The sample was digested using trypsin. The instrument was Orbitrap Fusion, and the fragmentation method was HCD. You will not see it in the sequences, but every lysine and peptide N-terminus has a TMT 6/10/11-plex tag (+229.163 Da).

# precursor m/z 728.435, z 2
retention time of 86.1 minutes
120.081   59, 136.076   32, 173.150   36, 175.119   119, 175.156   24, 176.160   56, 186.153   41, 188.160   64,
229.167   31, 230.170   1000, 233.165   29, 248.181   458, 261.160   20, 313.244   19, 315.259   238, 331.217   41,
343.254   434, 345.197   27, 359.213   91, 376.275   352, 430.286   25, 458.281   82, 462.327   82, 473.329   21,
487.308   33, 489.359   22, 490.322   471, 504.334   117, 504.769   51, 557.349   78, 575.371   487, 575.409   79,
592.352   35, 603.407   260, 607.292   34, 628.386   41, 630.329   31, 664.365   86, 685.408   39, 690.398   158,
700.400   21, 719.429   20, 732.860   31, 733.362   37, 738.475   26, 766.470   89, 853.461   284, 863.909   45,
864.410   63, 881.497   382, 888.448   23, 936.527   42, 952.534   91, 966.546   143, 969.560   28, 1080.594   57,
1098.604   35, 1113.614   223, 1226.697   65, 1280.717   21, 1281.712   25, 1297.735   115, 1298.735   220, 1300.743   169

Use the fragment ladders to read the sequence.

A neutral mass of 1454.855 Da follows from the precursor at m/z 728.435 with charge 2+.

y ions read from the C-terminal end; the starting point is water plus a proton (19.018):
y1 376.275: +357.257 = K(+229.16)
y2 504.334: +128.059 = Q
y3 575.371: +71.037 = A
y4 690.398: +115.027 = D
y5 853.461: +163.063 = Y
y6 966.546: +113.085 = L/I
y7 1113.614: +147.068 = F
Between the last y ion and the whole peptide (MH+): 342.25 = L/I with the terminal +229.16

The b series is read from the N-terminus and starts from a proton (1.007):
b1 343.254: +342.247 = L/I with the terminal +229.16
b2 490.322: +147.068 = F
b3 603.407: +113.085 = L/I
b4 766.470: +163.063 = Y
b5 881.497: +115.027 = D
b6 952.534: +71.037 = A
b7 1080.594: +128.060 = Q
Taking water and the last b ion from MH+ leaves 357.26 = K(+229.16)

Assigned peptide LFIYDAQK, theoretical mass 1454.854 Da. The steps do not tell L from I, so the letters chosen there are not shown by the ladders.

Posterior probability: 0.99
Identified fragments: 120.081: immonium F | 136.076: immonium Y | 230.170: whole tag | 233.165: internal-FI-CO | 261.160: internal-FI | 315.259: a1 | 343.254: b1 | 376.275: y1 | 462.327: a2 | 487.308: y2-NH3 | 490.322: b2 | 504.334: y2 | 575.371: y3 | 575.409: a3 | 603.407: b3 | 690.398: y4 | 719.429: p-H2O++ | 738.475: a4 | 766.470: b4 | 853.461: y5 | 881.497: b5 | 952.534: b6 | 966.546: y6 | 1080.594: b7 | 1113.614: y7